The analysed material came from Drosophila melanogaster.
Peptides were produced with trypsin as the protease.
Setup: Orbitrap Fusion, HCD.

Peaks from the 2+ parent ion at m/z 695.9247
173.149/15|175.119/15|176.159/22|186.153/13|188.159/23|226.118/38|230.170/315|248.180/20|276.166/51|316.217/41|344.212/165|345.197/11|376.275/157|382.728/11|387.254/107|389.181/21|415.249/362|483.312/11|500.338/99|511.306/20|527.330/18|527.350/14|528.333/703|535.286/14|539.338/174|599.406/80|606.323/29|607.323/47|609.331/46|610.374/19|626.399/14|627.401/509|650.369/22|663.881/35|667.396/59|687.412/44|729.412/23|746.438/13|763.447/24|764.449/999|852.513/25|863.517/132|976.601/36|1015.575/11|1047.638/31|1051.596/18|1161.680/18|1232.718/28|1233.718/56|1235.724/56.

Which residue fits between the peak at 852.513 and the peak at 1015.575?
The spacing comes out at 163.062. That corresponds to tyrosine (Y), residue mass 163.063.

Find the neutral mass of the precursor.
By the relation M = (m/z − 1.00728) × 2, M is 1389.835 Da.

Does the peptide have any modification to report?
Yes, modified as follows: a TMT 6/10/11-plex tag on the N-terminus and a TMT 6/10/11-plex tag on K8.

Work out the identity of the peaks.
376.275,y1
539.338,y2
667.396,y3
764.449,y4
382.728,y4^2+
863.517,y5
976.601,y6
1047.638,y7
344.212,b1
415.249,b2
528.333,b3
627.401,b4
852.513,b6
1015.575,b7
650.369,y3-17
746.438,y4-18
511.306,b3-17
610.374,b4-17
316.217,a1
387.254,a2
500.338,a3
599.406,a4
687.412,precursor-17^2+
226.118,internal-PQ
389.181,internal-PQY
230.170,cleaved tag

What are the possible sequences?
(+229.16)-NALVPQYK(+229.16)
Certainty: firm
Other contenders: none found

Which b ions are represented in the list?
b1, b2, b3, b4, b6 and b7.

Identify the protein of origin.
Caseinolytic protease chaperone subunit, isoform C (ClpX, A0A0B4LID7), residues 558 to 565.